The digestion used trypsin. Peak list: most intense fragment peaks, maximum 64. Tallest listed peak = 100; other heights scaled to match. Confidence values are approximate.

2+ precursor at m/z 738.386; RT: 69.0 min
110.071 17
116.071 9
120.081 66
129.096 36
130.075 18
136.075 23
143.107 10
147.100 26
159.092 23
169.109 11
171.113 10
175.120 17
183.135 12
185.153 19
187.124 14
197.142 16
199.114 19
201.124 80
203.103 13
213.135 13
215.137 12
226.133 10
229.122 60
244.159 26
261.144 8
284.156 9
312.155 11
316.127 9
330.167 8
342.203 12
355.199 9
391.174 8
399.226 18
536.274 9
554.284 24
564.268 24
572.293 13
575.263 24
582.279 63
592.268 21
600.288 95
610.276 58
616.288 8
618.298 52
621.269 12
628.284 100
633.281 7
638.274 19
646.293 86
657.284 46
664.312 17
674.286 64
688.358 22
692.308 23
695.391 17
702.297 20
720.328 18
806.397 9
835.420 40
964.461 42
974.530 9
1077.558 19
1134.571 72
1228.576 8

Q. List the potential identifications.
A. DLLGLEFISDEPK
Match probability: 99%

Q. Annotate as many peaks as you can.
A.
ion	m/z
y5	575.263
y6	688.358
y7	835.420
y8	964.461
y9	1077.558
y10	1134.571
b2	229.122
b3	342.203
b4	399.226
y3-H2O	355.199
a2	201.124
imm(F)	120.081

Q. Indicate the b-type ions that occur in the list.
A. b2, b3 and b4.

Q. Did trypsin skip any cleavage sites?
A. Zero.